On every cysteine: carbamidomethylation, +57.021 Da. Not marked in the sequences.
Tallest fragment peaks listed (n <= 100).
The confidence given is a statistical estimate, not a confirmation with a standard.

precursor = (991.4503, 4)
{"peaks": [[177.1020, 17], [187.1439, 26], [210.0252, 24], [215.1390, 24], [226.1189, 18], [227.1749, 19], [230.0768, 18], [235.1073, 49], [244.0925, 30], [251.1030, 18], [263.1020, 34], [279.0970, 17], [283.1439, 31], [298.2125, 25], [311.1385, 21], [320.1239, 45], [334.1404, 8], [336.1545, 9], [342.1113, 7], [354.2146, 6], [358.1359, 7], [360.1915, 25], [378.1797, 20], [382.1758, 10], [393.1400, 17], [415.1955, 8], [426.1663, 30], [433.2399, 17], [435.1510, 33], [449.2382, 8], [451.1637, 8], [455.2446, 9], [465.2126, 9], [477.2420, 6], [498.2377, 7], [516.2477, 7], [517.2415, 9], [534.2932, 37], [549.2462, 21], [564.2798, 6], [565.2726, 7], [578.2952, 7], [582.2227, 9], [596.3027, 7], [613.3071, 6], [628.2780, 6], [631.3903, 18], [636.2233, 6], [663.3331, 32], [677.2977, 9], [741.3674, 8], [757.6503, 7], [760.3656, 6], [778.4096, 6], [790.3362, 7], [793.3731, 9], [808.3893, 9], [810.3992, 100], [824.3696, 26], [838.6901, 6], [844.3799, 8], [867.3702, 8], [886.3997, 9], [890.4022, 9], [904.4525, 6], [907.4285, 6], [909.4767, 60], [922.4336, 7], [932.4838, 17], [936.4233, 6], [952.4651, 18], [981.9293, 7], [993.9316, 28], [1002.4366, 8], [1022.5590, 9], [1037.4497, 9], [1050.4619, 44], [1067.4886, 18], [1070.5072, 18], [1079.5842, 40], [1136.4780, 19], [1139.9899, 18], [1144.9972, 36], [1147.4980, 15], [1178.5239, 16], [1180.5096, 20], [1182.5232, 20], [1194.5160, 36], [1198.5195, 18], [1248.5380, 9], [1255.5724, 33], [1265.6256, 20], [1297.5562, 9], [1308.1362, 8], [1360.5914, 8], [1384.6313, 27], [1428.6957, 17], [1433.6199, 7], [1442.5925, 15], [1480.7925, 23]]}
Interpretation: no confident match

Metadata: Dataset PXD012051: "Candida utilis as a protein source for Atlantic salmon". Species: Salmo salar. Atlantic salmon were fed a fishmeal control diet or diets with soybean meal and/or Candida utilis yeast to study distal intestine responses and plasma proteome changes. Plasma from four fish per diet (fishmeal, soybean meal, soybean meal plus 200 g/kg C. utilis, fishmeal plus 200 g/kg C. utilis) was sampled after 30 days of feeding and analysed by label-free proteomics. Experimental condition: material: blood plasma. The enzyme used for digestion was trypsin. Instrument for these spectra: Q Exactive.